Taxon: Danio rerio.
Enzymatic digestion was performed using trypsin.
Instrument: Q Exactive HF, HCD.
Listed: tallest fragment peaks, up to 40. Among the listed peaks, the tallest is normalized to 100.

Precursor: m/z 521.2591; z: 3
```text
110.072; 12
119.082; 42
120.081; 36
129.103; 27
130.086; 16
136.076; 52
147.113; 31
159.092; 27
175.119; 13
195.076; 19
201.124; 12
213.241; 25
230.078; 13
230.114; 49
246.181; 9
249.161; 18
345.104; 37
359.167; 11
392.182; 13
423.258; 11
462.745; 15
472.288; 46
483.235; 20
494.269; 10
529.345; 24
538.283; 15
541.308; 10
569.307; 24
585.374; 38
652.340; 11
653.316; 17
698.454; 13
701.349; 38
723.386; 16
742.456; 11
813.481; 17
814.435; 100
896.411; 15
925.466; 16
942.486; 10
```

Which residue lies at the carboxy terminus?
Lysine, i.e. K.

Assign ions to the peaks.
m/z 129.103: y_1-H2O
m/z 130.086: y_1-NH3
m/z 136.076: Y immonium
m/z 147.113: y_1
m/z 159.092: W immonium
m/z 246.181: y_2
m/z 359.167: b_3
m/z 541.308: a_5
m/z 569.307: b_5
m/z 653.316: y_5
m/z 723.386: b_7
m/z 896.411: y_7

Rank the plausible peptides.
DSRPLPGWYDEVK
Reliability: very strong